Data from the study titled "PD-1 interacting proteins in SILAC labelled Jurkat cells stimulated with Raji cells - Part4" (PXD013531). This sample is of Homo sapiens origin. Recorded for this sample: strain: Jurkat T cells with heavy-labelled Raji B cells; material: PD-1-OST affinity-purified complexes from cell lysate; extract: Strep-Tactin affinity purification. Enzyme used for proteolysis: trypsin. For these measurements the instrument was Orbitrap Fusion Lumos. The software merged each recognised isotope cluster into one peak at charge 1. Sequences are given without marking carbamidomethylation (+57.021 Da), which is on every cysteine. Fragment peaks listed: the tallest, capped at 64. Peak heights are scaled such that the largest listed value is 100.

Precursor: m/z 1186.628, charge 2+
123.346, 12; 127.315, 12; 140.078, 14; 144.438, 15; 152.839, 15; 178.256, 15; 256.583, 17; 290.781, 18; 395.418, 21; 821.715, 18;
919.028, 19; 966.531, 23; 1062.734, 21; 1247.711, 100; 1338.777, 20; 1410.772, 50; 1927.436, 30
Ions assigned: y9 966.531; y12 1247.711; y13 1410.772
Call: LLSSAFDEVYPALPSDVQTAIK(+8)
Reliability: toss-up, 60%